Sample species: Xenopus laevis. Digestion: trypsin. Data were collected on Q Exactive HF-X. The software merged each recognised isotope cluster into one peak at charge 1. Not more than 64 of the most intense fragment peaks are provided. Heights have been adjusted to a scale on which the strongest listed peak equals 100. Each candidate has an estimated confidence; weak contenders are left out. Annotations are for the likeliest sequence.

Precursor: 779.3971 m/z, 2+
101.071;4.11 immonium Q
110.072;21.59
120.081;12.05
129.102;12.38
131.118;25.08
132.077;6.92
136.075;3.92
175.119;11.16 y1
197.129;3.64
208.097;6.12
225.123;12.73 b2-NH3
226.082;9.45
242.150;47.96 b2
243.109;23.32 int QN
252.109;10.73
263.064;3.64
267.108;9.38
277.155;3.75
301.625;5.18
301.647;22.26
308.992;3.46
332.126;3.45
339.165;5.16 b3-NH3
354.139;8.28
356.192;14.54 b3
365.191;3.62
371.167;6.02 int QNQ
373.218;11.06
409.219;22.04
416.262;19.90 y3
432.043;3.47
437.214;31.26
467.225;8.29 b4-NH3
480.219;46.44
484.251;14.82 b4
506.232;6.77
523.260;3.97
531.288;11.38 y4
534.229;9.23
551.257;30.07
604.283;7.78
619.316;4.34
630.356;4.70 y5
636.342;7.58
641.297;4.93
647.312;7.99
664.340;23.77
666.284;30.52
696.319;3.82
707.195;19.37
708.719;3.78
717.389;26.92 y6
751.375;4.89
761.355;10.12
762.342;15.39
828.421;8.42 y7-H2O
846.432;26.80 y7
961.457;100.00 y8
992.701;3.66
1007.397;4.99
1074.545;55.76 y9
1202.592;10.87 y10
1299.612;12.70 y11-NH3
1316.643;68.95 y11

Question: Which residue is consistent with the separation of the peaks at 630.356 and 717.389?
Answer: Gap: 87.033 | Match: serine (S) | Residue mass: 87.032

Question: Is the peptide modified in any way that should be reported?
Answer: No, there is none to report.

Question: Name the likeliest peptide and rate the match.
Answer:
1. LQNQIDESVDQLR [high]

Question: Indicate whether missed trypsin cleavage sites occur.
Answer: It has none.

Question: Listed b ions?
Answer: b2, b3 and b4.

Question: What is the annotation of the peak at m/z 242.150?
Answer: m/z 242.150 is due to b2, that is, the first 2 residues (LQ), charge 1+.